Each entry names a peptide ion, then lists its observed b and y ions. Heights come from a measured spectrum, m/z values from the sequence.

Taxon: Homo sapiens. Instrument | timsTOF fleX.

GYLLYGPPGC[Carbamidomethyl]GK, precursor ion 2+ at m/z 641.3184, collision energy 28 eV
334.176: 72 (b3); 447.260: 44 (b4); 518.239: 30 (y5); 610.324: 75 (b5); 615.292: 26 (y6); 667.345: 100 (b6); 672.313: 65 (y7); 835.377: 95 (y8); 861.451: 49 (b8); 948.461: 30 (y9)
1061.545: 22 (y10); 1078.503: 30 (b10)

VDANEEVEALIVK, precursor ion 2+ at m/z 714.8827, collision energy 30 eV
215.103: 39 (b2); 246.181: 100 (y2); 359.265: 51 (y3); 400.183: 48 (b4); 472.349: 36 (y4); 529.225: 74 (b5); 543.386: 46 (y5); 658.268: 43 (b6); 672.429: 61 (y6); 757.336: 22 (b7)
771.497: 67 (y7); 886.379: 7 (b8); 900.540: 33 (y8); 1029.583: 63 (y9); 1070.500: 39 (b10); 1143.626: 15 (y10); 1183.584: 27 (b11); 1214.663: 16 (y11); 1282.652: 16 (b12)

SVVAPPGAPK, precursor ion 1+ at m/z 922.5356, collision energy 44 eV
187.108: 7 (b2); 357.213: 55 (b4); 454.266: 62 (b5); 566.330: 100 (y6); 637.367: 47 (y7); 679.377: 66 (b8); 736.435: 62 (y8)

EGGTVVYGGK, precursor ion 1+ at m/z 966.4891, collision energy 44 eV
345.140: 54 (b4); 424.219: 73 (y4); 444.209: 41 (b5); 523.287: 95 (y5); 706.341: 100 (b7); 763.362: 53 (b8); 780.425: 28 (y8); 837.446: 52 (y9)

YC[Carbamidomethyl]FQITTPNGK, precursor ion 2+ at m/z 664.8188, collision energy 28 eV
415.230: 100 (y4); 471.170: 73 (b3); 599.228: 69 (b4); 617.325: 84 (y6); 730.409: 74 (y7); 813.360: 41 (b6); 1005.536: 11 (y9); 1165.567: 57 (y10)

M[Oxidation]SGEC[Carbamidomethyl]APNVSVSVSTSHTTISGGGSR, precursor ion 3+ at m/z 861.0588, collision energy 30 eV
235.075: 93 (b2); 421.139: 73 (b4); 520.247: 56 (y6); 581.169: 19 (b5); 633.331: 29 (y7); 652.207: 82 (b6); 673.837: 95 (y14++); 734.379: 100 (y8); 810.403: 31 (y17++); 835.427: 36 (y9)
924.399: 50 (b18++); 965.485: 68 (y20++); 1001.003: 61 (y21++); 1081.019: 79 (y22++); 1145.540: 92 (y23++); 1174.051: 55 (y24++); 1346.666: 44 (y14)